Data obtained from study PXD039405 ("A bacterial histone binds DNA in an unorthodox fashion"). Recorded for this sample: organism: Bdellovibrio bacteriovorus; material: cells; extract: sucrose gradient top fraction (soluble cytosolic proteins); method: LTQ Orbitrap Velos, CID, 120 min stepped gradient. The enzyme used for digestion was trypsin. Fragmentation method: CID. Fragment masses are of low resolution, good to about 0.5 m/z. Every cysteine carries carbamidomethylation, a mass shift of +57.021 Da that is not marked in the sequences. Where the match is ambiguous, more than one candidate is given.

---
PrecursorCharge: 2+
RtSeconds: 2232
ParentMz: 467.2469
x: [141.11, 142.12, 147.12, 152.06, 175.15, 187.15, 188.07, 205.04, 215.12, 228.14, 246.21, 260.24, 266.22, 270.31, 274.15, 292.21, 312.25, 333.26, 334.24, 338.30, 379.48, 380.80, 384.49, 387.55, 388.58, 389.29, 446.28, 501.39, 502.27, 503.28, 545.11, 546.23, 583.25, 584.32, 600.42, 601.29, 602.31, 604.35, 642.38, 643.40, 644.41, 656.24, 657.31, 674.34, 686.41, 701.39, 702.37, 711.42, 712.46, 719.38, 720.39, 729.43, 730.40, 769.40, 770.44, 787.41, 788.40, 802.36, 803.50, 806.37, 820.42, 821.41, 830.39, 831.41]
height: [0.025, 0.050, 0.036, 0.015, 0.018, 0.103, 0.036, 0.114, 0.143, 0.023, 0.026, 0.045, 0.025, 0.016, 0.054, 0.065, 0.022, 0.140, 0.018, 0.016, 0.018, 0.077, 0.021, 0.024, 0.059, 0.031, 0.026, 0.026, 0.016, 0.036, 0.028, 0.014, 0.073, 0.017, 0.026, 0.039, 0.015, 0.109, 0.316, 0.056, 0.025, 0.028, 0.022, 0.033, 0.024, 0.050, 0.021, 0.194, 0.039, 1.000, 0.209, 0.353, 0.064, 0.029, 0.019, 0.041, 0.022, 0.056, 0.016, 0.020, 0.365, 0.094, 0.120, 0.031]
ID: ITDTNEIK, high, 99%
Modified residues: none
Mass error: -2.4 ppm
Observed mass: 932.479 Da
Annotation:
147.12: y1
260.24: y2
389.29: y3
503.28: y4
604.35: y5
719.38: y6
820.42: y7
215.12: b2
674.34: b6
787.41: b7
701.39: y6-H2O
802.36: y7-H2O
312.25: b3-H2O
656.24: b6-H2O
769.40: b7-H2O
187.15: a2
720.39: y6 isotope
788.40: b7 isotope
803.50: y7-H2O isotope
821.41: y7 isotope